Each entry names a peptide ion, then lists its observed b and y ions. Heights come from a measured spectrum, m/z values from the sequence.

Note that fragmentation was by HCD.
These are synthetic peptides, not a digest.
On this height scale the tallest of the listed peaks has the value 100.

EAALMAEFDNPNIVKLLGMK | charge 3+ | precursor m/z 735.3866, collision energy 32
147.113 22 y1
201.087 75 b2
272.124 100 b3
278.153 10 y2
335.175 45 y3
385.208 27 b4
448.259 26 y4
508.320 3 y9^2
516.249 9 b5
556.847 45 y10^2
561.343 27 y5
587.286 4 b6
613.868 35 y11^2
671.382 21 y12^2
689.438 25 y6
744.916 46 y13^2
788.506 32 y7
809.437 46 y14^2
844.956 92 y15^2
901.590 10 y8
910.476 67 y16^2
967.018 13 y17^2
1002.536 8 y18^2
1015.633 13 y9
1112.686 98 y10
1226.729 23 y11
1341.756 18 y12
1488.824 8 y13

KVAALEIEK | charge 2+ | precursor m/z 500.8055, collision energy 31
147.113 13 y1
228.171 7 b2
276.155 12 y2
299.208 2 b3
370.245 2 b4
389.239 14 y3
483.329 2 b5
518.282 9 y4
612.372 9 b6
631.366 10 y5
702.403 15 y6
725.456 5 b7
773.440 100 y7
854.498 6 b8
872.509 51 y8

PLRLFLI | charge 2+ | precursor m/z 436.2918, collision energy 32
132.102 18 y1
211.144 8 b2
240.668 2 b4^2
314.202 20 b5^2
367.245 12 b3
370.745 2 b6^2
480.329 16 b4
627.398 31 b5
661.440 100 y5
740.482 7 b6

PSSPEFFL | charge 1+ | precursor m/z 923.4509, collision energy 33
185.092 28 b2
272.124 45 b3
279.170 23 y2
369.177 9 b4
426.239 21 y3
498.219 76 b5
555.281 3 y4
645.288 51 b6
652.334 100 y5
739.366 16 y6
792.356 27 b7

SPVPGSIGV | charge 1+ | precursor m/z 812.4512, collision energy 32
175.108 1 y2
185.092 6 b2
284.160 8 b3
288.192 2 y3
375.224 2 y4
381.213 2 b4
432.245 1 y5
438.235 3 b5
525.267 5 b6
529.298 100 y6
628.366 4 y7
638.351 5 b7
695.372 1 b8

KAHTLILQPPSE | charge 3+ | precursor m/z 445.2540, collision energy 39
148.060 100 y1
200.139 4 b2
235.092 39 y2
276.169 13 b5^2
332.145 37 y3
332.711 28 b6^2
337.198 12 b3
389.253 35 b7^2
429.198 49 y4
438.246 11 b4
453.282 11 b8^2
551.330 38 b5
664.414 50 b6
777.498 21 b7
905.557 11 b8

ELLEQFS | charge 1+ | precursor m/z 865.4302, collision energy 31
106.050 7 y1
243.134 100 b2
253.118 14 y2
356.218 24 b3
381.177 10 y3
485.261 14 b4
613.319 8 b5
760.388 4 b6

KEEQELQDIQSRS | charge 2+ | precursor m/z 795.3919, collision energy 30
258.145 17 b2
349.183 33 y3
387.187 17 b3
477.242 50 y4
590.326 83 y5
644.289 33 b5
705.353 67 y6
742.871 33 b12^2
757.373 33 b6
833.411 100 y7
946.495 83 y8
1000.458 50 b8
1075.538 67 y9
1203.596 50 y10
1332.639 50 y11
1461.682 33 y12